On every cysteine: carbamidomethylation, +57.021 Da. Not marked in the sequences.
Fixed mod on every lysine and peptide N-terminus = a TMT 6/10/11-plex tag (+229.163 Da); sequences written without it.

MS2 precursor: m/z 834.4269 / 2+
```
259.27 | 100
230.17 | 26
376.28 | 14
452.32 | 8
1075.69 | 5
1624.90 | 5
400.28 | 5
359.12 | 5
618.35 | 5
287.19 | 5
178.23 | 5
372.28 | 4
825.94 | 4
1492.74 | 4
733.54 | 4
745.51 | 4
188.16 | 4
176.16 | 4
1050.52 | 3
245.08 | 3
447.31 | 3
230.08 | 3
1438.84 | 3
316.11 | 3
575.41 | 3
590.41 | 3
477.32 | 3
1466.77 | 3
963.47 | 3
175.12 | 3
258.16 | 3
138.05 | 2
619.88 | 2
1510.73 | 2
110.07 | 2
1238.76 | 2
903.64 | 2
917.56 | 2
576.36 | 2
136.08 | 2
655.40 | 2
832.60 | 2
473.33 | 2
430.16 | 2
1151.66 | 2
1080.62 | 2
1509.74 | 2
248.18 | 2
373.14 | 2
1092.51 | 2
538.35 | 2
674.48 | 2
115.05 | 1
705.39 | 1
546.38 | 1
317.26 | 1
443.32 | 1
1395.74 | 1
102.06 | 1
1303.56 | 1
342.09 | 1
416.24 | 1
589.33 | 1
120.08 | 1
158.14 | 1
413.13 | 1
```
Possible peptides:
1. GLW[Dioxidation]SEEEEAK [90%]
PTMs: dioxidation on W3
Calculated mass: 1666.8456 Da
Share of listed intensity explained: 24%
Cleavages seen: 7 of 9
Protein match: Pyruvate dehydrogenase E1 component subunit alpha (pdhA, P21881)
Position in protein: 310-319
Organism: Bacillus subtilis
Order not fixed by the main ion series: S4-E6
Fragment matches:
* 230.17 = tag ion
* 376.28 = y1
* 400.28 = b2
* 618.35 = b3
* 287.19 = b1
* 372.28 = a2
* 1050.52 = y7
* 447.31 = y2
* 963.47 = b6
* 576.36 = y3
* 1092.51 = b7
* 705.39 = y4
* 102.06 = immonium E

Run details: The sample comes from Bacillus subtilis PY79. Sample details: strain: PY79; material: mature spores; extract: high pH reversed-phase peptide fraction; fraction: 1. Enzyme: trypsin. These spectra were measured on Orbitrap Fusion.